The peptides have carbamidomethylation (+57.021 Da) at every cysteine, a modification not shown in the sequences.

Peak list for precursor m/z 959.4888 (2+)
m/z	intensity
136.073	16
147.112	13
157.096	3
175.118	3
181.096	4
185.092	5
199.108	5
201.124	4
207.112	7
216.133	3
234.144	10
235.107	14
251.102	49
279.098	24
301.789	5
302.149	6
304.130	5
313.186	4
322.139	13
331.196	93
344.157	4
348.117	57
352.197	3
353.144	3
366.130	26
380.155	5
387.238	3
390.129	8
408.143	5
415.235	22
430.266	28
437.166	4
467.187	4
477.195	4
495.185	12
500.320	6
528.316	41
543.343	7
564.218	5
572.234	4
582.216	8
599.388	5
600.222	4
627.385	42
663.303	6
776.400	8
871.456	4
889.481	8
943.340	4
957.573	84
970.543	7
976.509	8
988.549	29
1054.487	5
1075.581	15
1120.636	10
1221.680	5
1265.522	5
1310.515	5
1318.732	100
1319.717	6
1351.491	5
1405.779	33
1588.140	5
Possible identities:
1) DYSFSPTYPGFLIVPSK, probability 0.99
Theoretical neutral mass: 1916.9560 Da | Precursor error: +3.7 ppm | Bonds covered: 12 of 16 | Neutral mass: 1916.963 Da | Order not fixed by the main ion series: D1-Y2, P9-L12
Ion assignments:
mz,ion
147.112,y1
234.144,y2
331.196,y3
430.266,y4
543.343,y5
957.573,y9
1120.636,y10
1221.680,y11
1318.732,y12
1405.779,y13
279.098,b2
366.130,b3
600.222,b5
216.133,y2-H2O
313.186,y3-H2O
348.117,b3-H2O
495.185,b4-H2O
582.216,b5-H2O
251.102,a2
572.234,a5
157.096,int SP-CO
181.096,int PT-H2O
185.092,int SP
199.108,int PT
207.112,int SF-CO
235.107,int SF
302.149,int PGF
304.130,int SFS-H2O
322.139,int SFS
415.235,int PGFL
528.316,int PGFLI
627.385,int PGFLIV
136.073,immonium Y

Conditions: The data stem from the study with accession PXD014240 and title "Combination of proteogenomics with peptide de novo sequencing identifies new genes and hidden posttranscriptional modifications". Organism: Sordaria macrospora. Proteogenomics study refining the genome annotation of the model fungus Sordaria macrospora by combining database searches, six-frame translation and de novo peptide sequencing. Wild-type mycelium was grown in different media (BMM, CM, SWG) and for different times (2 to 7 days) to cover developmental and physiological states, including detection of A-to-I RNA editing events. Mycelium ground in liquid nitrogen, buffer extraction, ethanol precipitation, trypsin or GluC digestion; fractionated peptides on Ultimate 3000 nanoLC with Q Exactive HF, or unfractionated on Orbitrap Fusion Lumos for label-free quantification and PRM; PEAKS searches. Recorded for this sample: strain: R19027 (wild type); genotype: wild type; genome: PRJNA391581; material: mycelium; time: 7 days; medium: BMM liquid medium; method: trypsin digestion, pH 8. The peptides come from proteins digested with trypsin.